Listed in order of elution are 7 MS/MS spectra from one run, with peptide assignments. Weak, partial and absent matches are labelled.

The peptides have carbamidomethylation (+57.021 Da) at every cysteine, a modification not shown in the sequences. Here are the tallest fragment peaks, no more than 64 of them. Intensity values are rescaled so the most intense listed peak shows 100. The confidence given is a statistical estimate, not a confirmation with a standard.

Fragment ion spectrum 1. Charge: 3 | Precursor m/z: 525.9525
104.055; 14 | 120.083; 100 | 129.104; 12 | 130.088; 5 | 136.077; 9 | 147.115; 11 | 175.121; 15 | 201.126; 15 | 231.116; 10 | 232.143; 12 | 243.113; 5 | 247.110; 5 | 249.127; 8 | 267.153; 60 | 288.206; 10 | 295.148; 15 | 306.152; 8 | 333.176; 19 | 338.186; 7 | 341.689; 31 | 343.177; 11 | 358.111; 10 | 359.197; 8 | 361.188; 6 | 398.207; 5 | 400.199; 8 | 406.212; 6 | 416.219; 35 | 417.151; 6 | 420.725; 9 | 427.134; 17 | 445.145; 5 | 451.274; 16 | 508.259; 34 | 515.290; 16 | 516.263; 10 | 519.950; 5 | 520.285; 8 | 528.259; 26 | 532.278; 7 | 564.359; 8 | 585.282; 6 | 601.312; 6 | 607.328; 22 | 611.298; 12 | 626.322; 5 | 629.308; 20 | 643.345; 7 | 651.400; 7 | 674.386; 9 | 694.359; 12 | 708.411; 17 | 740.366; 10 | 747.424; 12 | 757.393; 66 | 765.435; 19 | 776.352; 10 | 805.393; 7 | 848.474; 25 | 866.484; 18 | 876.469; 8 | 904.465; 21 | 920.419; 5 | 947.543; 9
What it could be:
  RADGQTVT(-h2o)GGSILYR 0.75
  RADGQT(-h2o)VTGGSILYR 0.10
Too few site-determining ions to place the modification firmly.
Measured neutral mass: 1574.836 Da
Peak assignments (top candidate):
104.055; 14 [?] | 120.083; 100 [?] | 129.104; 12 [?] | 130.088; 5 [?] | 136.077; 9 [imm Y] | 147.115; 11 [?] | 175.121; 15 [y1] | 201.126; 15 [?] | 231.116; 10 [?] | 232.143; 12 [?] | 243.113; 5 [?] | 247.110; 5 [?] | 249.127; 8 [?] | 267.153; 60 [?] | 288.206; 10 [?] | 295.148; 15 [?] | 306.152; 8 [b6-H2O++] | 333.176; 19 [?] | 338.186; 7 [y2] | 341.689; 31 [?] | 343.177; 11 [b3] | 358.111; 10 [?] | 359.197; 8 [?] | 361.188; 6 [?] | 398.207; 5 [?] | 400.199; 8 [b4] | 406.212; 6 [b8++] | 416.219; 35 [?] | 417.151; 6 [?] | 420.725; 9 [?] | 427.134; 17 [?] | 445.145; 5 [?] | 451.274; 16 [y3] | 508.259; 34 [?] | 515.290; 16 [?] | 516.263; 10 [?] | 519.950; 5 [p-H2O+++] | 520.285; 8 [p-H2O+++ iso1] | 528.259; 26 [b5] | 532.278; 7 [?] | 564.359; 8 [y4] | 585.282; 6 [?] | 601.312; 6 [a6] | 607.328; 22 [?] | 611.298; 12 [b6-H2O] | 626.322; 5 [?] | 629.308; 20 [b6] | 643.345; 7 [?] | 651.400; 7 [?] | 674.386; 9 [?] | 694.359; 12 [?] | 708.411; 17 [y6] | 740.366; 10 [?] | 747.424; 12 [y7-H2O] | 757.393; 66 [?] | 765.435; 19 [y7] | 776.352; 10 [?] | 805.393; 7 [?] | 848.474; 25 [y8] | 866.484; 18 [?] | 876.469; 8 [?] | 904.465; 21 [?] | 920.419; 5 [?] | 947.543; 9 [y9]

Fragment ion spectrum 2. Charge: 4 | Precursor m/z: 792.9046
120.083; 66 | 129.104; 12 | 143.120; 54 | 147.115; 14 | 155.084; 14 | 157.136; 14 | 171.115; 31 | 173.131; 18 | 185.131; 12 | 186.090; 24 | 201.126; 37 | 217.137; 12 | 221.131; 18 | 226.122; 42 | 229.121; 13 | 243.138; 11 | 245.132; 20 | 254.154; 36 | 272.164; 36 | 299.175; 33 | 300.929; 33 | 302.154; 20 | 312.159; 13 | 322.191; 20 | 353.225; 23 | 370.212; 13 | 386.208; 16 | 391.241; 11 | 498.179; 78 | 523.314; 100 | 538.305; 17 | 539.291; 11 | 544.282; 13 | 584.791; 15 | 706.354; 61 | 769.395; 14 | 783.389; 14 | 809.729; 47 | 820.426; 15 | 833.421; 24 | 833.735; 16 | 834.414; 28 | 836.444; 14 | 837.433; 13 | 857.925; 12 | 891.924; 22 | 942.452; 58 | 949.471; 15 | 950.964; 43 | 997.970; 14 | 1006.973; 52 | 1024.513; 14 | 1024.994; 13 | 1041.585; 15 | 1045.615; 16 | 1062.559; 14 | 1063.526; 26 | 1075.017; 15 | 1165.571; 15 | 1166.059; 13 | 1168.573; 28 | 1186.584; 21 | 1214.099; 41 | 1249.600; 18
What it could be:
  GITVNAIAPGFIETDMTDELSDKNKDLMK picked at isotope +2 0.85
  GITVN(deam)AIAPGFIETDMTDELSDKNKDLMK picked at isotope +1 0.05
The 1 Da shift has two readings: isotope or deamidation.
PTMs: none
Bond coverage: 12 of 28
Measured neutral mass: 3167.589 Da (M+2 peak)
Residues the ladder does not order: G1-I2, V4-I7, G10-F11, M16-D26, L27-M28
Peak assignments (top candidate):
120.083; 66 [imm F] | 129.104; 12 [y1-H2O] | 143.120; 54 [a2] | 147.115; 14 [y1] | 155.084; 14 [?] | 157.136; 14 [?] | 171.115; 31 [b2] | 173.131; 18 [?] | 185.131; 12 [?] | 186.090; 24 [?] | 201.126; 37 [?] | 217.137; 12 [?] | 221.131; 18 [?] | 226.122; 42 [APG internal] | 229.121; 13 [?] | 243.138; 11 [?] | 245.132; 20 [?] | 254.154; 36 [b3-H2O] | 272.164; 36 [b3] | 299.175; 33 [NAI internal] | 300.929; 33 [?] | 302.154; 20 [PGF internal] | 312.159; 13 [?] | 322.191; 20 [?] | 353.225; 23 [b4-H2O] | 370.212; 13 [NAIA internal] | 386.208; 16 [TVNA internal] | 391.241; 11 [y3] | 498.179; 78 [?] | 523.314; 100 [?] | 538.305; 17 [b6-H2O] | 539.291; 11 [b6-NH3] | 544.282; 13 [PGFIE internal] | 584.791; 15 [?] | 706.354; 61 [?] | 769.395; 14 [?] | 783.389; 14 [?] | 809.729; 47 [y21+++] | 820.426; 15 [?] | 833.421; 24 [?] | 833.735; 16 [?] | 834.414; 28 [y14++] | 836.444; 14 [?] | 837.433; 13 [?] | 857.925; 12 [?] | 891.924; 22 [y15++] | 942.452; 58 [y16++] | 949.471; 15 [?] | 950.964; 43 [?] | 997.970; 14 [y17-H2O++] | 1006.973; 52 [y17++] | 1024.513; 14 [?] | 1024.994; 13 [?] | 1041.585; 15 [b11] | 1045.615; 16 [?] | 1062.559; 14 [?] | 1063.526; 26 [y18++] | 1075.017; 15 [?] | 1165.571; 15 [y20++] | 1166.059; 13 [?] | 1168.573; 28 [?] | 1186.584; 21 [?] | 1214.099; 41 [y21++] | 1249.600; 18 [y22++]

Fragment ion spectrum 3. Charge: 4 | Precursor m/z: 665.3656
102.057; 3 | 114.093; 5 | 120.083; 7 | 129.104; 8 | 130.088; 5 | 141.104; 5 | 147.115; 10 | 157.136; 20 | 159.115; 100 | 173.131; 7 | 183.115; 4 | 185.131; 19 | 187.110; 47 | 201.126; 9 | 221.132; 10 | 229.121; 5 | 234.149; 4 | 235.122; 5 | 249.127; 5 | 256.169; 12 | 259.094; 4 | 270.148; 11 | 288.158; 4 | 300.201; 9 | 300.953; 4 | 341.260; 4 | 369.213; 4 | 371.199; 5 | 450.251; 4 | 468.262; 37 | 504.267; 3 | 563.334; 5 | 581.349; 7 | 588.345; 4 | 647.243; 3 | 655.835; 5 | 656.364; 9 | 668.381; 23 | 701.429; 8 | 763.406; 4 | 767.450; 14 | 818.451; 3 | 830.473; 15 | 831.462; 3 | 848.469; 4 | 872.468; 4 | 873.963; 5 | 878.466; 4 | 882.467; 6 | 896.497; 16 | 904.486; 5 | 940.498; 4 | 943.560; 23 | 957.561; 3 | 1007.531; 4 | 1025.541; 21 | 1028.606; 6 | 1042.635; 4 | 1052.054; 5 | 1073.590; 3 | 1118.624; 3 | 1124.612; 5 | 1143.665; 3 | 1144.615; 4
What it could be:
  SVLAAIDTYKELGATVEEVSLPHSK picked at isotope +1 0.99
PTMs: none
Bond coverage: 11 of 24
Measured neutral mass: 2657.433 Da (M+1 peak)
Residues the ladder does not order: S1-V2, L3-I6, D7-T15, P22-H23
Peak assignments:
102.057; 3 [imm E] | 114.093; 5 [?] | 120.083; 7 [?] | 129.104; 8 [y1-H2O] | 130.088; 5 [y1-NH3] | 141.104; 5 [?] | 147.115; 10 [y1] | 157.136; 20 [LA-CO internal] | 159.115; 100 [a2] | 173.131; 7 [TV-CO internal] | 183.115; 4 [TV-H2O internal] | 185.131; 19 [LA internal] | 187.110; 47 [b2] | 201.126; 9 [TV internal] | 221.132; 10 [?] | 229.121; 5 [ID internal] | 234.149; 4 [y2] | 235.122; 5 [PH internal] | 249.127; 5 [?] | 256.169; 12 [LAA internal] | 259.094; 4 [EE internal] | 270.148; 11 [?] | 288.158; 4 [?] | 300.201; 9 [?] | 300.953; 4 [?] | 341.260; 4 [?] | 369.213; 4 [?] | 371.199; 5 [AAID internal] | 450.251; 4 [y4-H2O] | 468.262; 37 [y4] | 504.267; 3 [y9-H2O++] | 563.334; 5 [y5-H2O] | 581.349; 7 [y5] | 588.345; 4 [?] | 647.243; 3 [?] | 655.835; 5 [?] | 656.364; 9 [?] | 668.381; 23 [y6] | 701.429; 8 [?] | 763.406; 4 [?] | 767.450; 14 [y7] | 818.451; 3 [?] | 830.473; 15 [?] | 831.462; 3 [?] | 848.469; 4 [?] | 872.468; 4 [b17-H2O++] | 873.963; 5 [?] | 878.466; 4 [?] | 882.467; 6 [?] | 896.497; 16 [y8] | 904.486; 5 [?] | 940.498; 4 [?] | 943.560; 23 [?] | 957.561; 3 [?] | 1007.531; 4 [y9-H2O] | 1025.541; 21 [y9] | 1028.606; 6 [?] | 1042.635; 4 [?] | 1052.054; 5 [y19++] | 1073.590; 3 [?] | 1118.624; 3 [?] | 1124.612; 5 [y10] | 1143.665; 3 [?] | 1144.615; 4 [?]

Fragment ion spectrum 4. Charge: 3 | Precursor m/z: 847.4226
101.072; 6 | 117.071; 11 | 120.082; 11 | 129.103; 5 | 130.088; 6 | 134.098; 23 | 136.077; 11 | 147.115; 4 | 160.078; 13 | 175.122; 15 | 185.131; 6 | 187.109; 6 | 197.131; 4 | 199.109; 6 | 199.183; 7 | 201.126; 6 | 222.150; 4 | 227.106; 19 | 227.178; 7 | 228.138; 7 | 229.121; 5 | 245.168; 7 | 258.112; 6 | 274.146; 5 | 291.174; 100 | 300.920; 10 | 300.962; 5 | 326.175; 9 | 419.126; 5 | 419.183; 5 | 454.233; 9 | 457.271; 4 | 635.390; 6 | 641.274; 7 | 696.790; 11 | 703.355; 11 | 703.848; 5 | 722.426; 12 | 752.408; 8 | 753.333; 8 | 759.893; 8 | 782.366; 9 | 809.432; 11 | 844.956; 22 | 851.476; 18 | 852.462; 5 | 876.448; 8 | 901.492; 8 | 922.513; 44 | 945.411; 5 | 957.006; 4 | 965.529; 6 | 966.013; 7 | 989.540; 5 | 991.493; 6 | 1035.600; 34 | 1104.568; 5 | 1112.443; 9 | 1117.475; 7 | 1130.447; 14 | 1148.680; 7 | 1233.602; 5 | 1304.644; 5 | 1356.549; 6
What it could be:
  MVHN(deam)GIEYGDM(ox)QLIAESYALLR 0.80
Measured neutral mass: 2539.246 Da
Peak assignments:
101.072; 6 [imm Q] | 117.071; 11 [?] | 120.082; 11 [?] | 129.103; 5 [?] | 130.088; 6 [?] | 134.098; 23 [?] | 136.077; 11 [imm Y] | 147.115; 4 [?] | 160.078; 13 [?] | 175.122; 15 [y1] | 185.131; 6 [?] | 187.109; 6 [?] | 197.131; 4 [?] | 199.109; 6 [?] | 199.183; 7 [?] | 201.126; 6 [?] | 222.150; 4 [?] | 227.106; 19 [?] | 227.178; 7 [?] | 228.138; 7 [?] | 229.121; 5 [?] | 245.168; 7 [?] | 258.112; 6 [?] | 274.146; 5 [?] | 291.174; 100 [?] | 300.920; 10 [?] | 300.962; 5 [?] | 326.175; 9 [?] | 419.126; 5 [?] | 419.183; 5 [?] | 454.233; 9 [?] | 457.271; 4 [?] | 635.390; 6 [y5] | 641.274; 7 [?] | 696.790; 11 [b12++] | 703.355; 11 [?] | 703.848; 5 [?] | 722.426; 12 [y6] | 752.408; 8 [?] | 753.333; 8 [b13++] | 759.893; 8 [?] | 782.366; 9 [b7] | 809.432; 11 [?] | 844.956; 22 [?] | 851.476; 18 [y7] | 852.462; 5 [?] | 876.448; 8 [?] | 901.492; 8 [?] | 922.513; 44 [y8] | 945.411; 5 [b8] | 957.006; 4 [?] | 965.529; 6 [?] | 966.013; 7 [?] | 989.540; 5 [?] | 991.493; 6 [?] | 1035.600; 34 [y9] | 1104.568; 5 [?] | 1112.443; 9 [?] | 1117.475; 7 [b10] | 1130.447; 14 [?] | 1148.680; 7 [y10] | 1233.602; 5 [?] | 1304.644; 5 [?] | 1356.549; 6 [?]

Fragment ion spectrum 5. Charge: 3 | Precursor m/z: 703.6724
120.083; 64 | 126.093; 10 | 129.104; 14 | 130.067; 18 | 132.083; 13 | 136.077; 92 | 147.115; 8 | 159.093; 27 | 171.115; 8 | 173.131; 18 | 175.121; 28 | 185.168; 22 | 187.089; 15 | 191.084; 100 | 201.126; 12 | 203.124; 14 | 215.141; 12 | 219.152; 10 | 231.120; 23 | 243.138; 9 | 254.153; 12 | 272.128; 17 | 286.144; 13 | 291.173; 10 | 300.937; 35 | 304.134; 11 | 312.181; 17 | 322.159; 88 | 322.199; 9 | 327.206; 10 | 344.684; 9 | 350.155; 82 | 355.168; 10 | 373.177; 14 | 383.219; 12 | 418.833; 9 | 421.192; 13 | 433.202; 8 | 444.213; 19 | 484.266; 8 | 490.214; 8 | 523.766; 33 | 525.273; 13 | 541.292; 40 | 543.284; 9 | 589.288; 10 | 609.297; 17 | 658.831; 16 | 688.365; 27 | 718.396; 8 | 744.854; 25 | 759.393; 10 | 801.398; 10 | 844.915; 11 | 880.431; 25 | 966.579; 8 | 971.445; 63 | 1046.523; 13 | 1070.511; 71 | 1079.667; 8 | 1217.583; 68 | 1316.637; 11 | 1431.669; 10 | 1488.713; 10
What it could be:
  YWASLGDVFVN(-nh3)DAFGTAHR 0.75
Measured neutral mass: 2107.995 Da
Peak assignments:
120.083; 64 [imm F] | 126.093; 10 [?] | 129.104; 14 [?] | 130.067; 18 [?] | 132.083; 13 [?] | 136.077; 92 [imm Y] | 147.115; 8 [?] | 159.093; 27 [imm W] | 171.115; 8 [LG internal] | 173.131; 18 [SL-CO internal] | 175.121; 28 [y1] | 185.168; 22 [?] | 187.089; 15 [?] | 191.084; 100 [?] | 201.126; 12 [SL internal] | 203.124; 14 [?] | 215.141; 12 [?] | 219.152; 10 [?] | 231.120; 23 [?] | 243.138; 9 [?] | 254.153; 12 [?] | 272.128; 17 [GDV internal] | 286.144; 13 [LGD internal] | 291.173; 10 [?] | 300.937; 35 [?] | 304.134; 11 [?] | 312.181; 17 [y2] | 322.159; 88 [a2] | 322.199; 9 [?] | 327.206; 10 [?] | 344.684; 9 [y6++] | 350.155; 82 [b2] | 355.168; 10 [?] | 373.177; 14 [SLGD internal] | 383.219; 12 [y3] | 418.833; 9 [?] | 421.192; 13 [b3] | 433.202; 8 [?] | 444.213; 19 [?] | 484.266; 8 [y4] | 490.214; 8 [b4-H2O] | 523.766; 33 [?] | 525.273; 13 [?] | 541.292; 40 [y5] | 543.284; 9 [?] | 589.288; 10 [?] | 609.297; 17 [y11++] | 658.831; 16 [y12++] | 688.365; 27 [y6] | 718.396; 8 [?] | 744.854; 25 [y14++] | 759.393; 10 [y7] | 801.398; 10 [y15++] | 844.915; 11 [y16++] | 880.431; 25 [y17++] | 966.579; 8 [?] | 971.445; 63 [y9] | 1046.523; 13 [?] | 1070.511; 71 [y10] | 1079.667; 8 [?] | 1217.583; 68 [y11] | 1316.637; 11 [?] | 1431.669; 10 [y13] | 1488.713; 10 [y14]

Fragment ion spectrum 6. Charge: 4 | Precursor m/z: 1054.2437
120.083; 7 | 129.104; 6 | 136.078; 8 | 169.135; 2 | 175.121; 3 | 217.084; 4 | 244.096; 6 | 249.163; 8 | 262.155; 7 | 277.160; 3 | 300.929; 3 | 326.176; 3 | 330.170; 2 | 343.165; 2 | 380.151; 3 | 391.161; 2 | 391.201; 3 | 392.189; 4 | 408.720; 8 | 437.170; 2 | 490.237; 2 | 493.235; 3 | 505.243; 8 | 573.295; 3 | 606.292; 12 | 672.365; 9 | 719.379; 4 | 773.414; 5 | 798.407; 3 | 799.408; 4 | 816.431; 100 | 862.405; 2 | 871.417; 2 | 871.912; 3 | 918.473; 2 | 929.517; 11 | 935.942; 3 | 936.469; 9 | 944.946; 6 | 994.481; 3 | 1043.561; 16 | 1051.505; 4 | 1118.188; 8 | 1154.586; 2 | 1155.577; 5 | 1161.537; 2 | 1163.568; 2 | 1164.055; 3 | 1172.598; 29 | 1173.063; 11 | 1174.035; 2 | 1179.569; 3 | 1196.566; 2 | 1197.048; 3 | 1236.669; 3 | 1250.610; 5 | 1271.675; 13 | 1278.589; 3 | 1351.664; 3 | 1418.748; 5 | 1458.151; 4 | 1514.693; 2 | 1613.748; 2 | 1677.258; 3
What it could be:
  LYDTYGFPVELTEEYAEDEGLKVDHAGFEAEMEMQ(deam)R picked at isotope +1 0.45
  LYDTYGFPVELTEEYAEDEGLKVDHAGFEAEMEMQR picked at isotope +2 0.10
The 1 Da shift has two readings: isotope or deamidation.
Measured neutral mass: 4212.946 Da (M+1 peak)
Peak assignments (top candidate):
120.083; 7 [imm F] | 129.104; 6 [?] | 136.078; 8 [imm Y] | 169.135; 2 [?] | 175.121; 3 [y1] | 217.084; 4 [?] | 244.096; 6 [?] | 249.163; 8 [a2] | 262.155; 7 [?] | 277.160; 3 [b2] | 300.929; 3 [?] | 326.176; 3 [?] | 330.170; 2 [?] | 343.165; 2 [?] | 380.151; 3 [?] | 391.161; 2 [?] | 391.201; 3 [?] | 392.189; 4 [b3] | 408.720; 8 [?] | 437.170; 2 [?] | 490.237; 2 [?] | 493.235; 3 [b4] | 505.243; 8 [?] | 573.295; 3 [?] | 606.292; 12 [?] | 672.365; 9 [?] | 719.379; 4 [?] | 773.414; 5 [?] | 798.407; 3 [?] | 799.408; 4 [?] | 816.431; 100 [?] | 862.405; 2 [?] | 871.417; 2 [?] | 871.912; 3 [?] | 918.473; 2 [?] | 929.517; 11 [?] | 935.942; 3 [?] | 936.469; 9 [?] | 944.946; 6 [?] | 994.481; 3 [?] | 1043.561; 16 [?] | 1051.505; 4 [?] | 1118.188; 8 [?] | 1154.586; 2 [?] | 1155.577; 5 [?] | 1161.537; 2 [y20++] | 1163.568; 2 [?] | 1164.055; 3 [?] | 1172.598; 29 [?] | 1173.063; 11 [?] | 1174.035; 2 [?] | 1179.569; 3 [?] | 1196.566; 2 [?] | 1197.048; 3 [y21++] | 1236.669; 3 [?] | 1250.610; 5 [?] | 1271.675; 13 [?] | 1278.589; 3 [y22++] | 1351.664; 3 [?] | 1418.748; 5 [?] | 1458.151; 4 [y25++] | 1514.693; 2 [y26++] | 1613.748; 2 [?] | 1677.258; 3 [y29++]

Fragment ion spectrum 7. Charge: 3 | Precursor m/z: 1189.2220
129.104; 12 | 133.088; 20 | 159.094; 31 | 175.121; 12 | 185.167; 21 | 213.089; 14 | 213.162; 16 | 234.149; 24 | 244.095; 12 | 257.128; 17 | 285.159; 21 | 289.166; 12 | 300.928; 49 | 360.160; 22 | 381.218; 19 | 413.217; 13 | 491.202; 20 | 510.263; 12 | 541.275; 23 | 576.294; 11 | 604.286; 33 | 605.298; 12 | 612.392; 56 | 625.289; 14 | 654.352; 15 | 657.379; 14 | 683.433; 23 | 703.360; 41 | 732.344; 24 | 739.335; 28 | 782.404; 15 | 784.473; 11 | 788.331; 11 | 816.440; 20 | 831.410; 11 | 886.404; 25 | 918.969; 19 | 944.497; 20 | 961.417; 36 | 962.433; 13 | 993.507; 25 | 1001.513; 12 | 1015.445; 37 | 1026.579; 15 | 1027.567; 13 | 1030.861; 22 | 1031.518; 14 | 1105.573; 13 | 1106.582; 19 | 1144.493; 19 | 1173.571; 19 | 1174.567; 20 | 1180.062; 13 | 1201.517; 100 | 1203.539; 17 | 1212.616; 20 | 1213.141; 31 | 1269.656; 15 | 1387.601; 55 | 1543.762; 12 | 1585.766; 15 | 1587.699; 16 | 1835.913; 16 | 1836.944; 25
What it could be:
  VIPDFMIQGGDPTGTGM(ox)GGESLWGEEFNDEFSK picked at isotope +2 0.90
PTMs: oxidation on M17
Bond coverage: 17 of 32
Measured neutral mass: 3564.644 Da (M+2 peak)
Residues the ladder does not order: V1-I2, P3-M6, G10-D11, P12-E20, S21-L22, S32-K33
Peak assignments:
129.104; 12 [y1-H2O] | 133.088; 20 [?] | 159.094; 31 [imm W] | 175.121; 12 [?] | 185.167; 21 [a2] | 213.089; 14 [?] | 213.162; 16 [b2] | 234.149; 24 [y2] | 244.095; 12 [GGE internal] | 257.128; 17 [?] | 285.159; 21 [?] | 289.166; 12 [?] | 300.928; 49 [?] | 360.160; 22 [PDF internal] | 381.218; 19 [y3] | 413.217; 13 [?] | 491.202; 20 [PDFM internal] | 510.263; 12 [y4] | 541.275; 23 [?] | 576.294; 11 [?] | 604.286; 33 [PDFMI internal] | 605.298; 12 [?] | 612.392; 56 [?] | 625.289; 14 [y5] | 654.352; 15 [?] | 657.379; 14 [?] | 683.433; 23 [?] | 703.360; 41 [b6] | 732.344; 24 [PDFMIQ internal] | 739.335; 28 [y6] | 782.404; 15 [?] | 784.473; 11 [?] | 788.331; 11 [?] | 816.440; 20 [b7] | 831.410; 11 [?] | 886.404; 25 [y7] | 918.969; 19 [?] | 944.497; 20 [b8] | 961.417; 36 [?] | 962.433; 13 [?] | 993.507; 25 [?] | 1001.513; 12 [b9] | 1015.445; 37 [y8] | 1026.579; 15 [?] | 1027.567; 13 [?] | 1030.861; 22 [?] | 1031.518; 14 [?] | 1105.573; 13 [?] | 1106.582; 19 [?] | 1144.493; 19 [y9] | 1173.571; 19 [b11] | 1174.567; 20 [b11 iso1] | 1180.062; 13 [?] | 1201.517; 100 [y10] | 1203.539; 17 [?] | 1212.616; 20 [?] | 1213.141; 31 [?] | 1269.656; 15 [?] | 1387.601; 55 [y11] | 1543.762; 12 [?] | 1585.766; 15 [?] | 1587.699; 16 [y13] | 1835.913; 16 [?] | 1836.944; 25 [?]

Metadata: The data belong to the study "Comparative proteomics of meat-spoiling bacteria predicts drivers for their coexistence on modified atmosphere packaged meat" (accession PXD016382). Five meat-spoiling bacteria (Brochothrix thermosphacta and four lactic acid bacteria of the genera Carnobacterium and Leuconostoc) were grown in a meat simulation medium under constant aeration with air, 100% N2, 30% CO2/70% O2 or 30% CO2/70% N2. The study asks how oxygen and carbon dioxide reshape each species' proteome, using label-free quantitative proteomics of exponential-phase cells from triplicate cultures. Experimental condition: material: bacterial cells; medium: meat simulation medium; time: exponential growth phase. Peptides were generated by digestion with trypsin. Spectra from Q Exactive HF-X, fragmentation method HCD.